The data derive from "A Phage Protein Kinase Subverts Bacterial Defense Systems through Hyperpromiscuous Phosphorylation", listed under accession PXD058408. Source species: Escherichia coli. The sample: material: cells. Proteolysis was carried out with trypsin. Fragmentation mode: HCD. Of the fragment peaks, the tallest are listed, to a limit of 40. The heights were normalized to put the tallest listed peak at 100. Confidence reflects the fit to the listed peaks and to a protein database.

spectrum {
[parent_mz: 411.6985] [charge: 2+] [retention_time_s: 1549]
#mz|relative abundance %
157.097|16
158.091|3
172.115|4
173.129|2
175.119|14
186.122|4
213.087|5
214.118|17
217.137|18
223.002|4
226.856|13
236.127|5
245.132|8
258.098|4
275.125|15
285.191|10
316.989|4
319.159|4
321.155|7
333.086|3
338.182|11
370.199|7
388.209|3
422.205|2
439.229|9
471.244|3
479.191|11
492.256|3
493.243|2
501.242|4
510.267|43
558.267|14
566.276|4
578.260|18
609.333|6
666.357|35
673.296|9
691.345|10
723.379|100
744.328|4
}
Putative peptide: MLVC[Carbamidomethyl]GDK [0.80]; or something unlisted [0.20]
Measured neutral mass: 821.382 Da
Marked peaks:
m/z 319.159: y3
m/z 479.191: y4
m/z 578.260: y5
m/z 691.345: y6
m/z 245.132: b2
m/z 217.137: a2